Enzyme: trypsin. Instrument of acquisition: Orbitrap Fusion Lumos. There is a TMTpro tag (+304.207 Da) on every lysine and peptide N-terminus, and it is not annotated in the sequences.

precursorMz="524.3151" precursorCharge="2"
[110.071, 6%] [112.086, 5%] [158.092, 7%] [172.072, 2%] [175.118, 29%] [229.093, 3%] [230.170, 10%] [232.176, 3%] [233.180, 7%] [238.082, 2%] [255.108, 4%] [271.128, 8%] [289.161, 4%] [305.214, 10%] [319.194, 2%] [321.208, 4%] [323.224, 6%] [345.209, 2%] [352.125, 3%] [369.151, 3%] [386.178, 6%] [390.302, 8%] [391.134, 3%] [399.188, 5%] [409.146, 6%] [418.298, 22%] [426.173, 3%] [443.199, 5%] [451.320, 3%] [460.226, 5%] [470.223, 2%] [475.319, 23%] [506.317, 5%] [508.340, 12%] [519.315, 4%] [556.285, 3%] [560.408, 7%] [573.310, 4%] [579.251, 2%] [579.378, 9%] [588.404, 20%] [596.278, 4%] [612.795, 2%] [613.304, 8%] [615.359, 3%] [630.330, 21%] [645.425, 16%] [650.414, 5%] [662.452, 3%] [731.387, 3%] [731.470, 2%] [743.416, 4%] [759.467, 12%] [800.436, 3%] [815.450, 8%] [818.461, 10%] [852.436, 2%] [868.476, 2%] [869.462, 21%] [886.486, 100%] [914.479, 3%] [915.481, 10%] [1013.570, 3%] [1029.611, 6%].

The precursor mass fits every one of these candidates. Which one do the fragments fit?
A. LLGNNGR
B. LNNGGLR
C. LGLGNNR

C, which is LGLGNNR.

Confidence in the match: firm
Labelled peaks:
175.118 y(1)
475.319 b(2)
418.298 b(1)
630.330 y(6)
588.404 b(3)
645.425 b(4)
759.467 b(5)
305.214 intact tag
613.304 y(6)-NH3
390.302 a(1)
158.092 y(1)-NH3
560.408 a(3)
386.178 y(3)-NH3
443.199 y(4)-NH3
460.226 y(4)
112.086 immonium R-NH3
289.161 y(2)
573.310 y(5)
556.285 y(5)-NH3
731.470 a(5)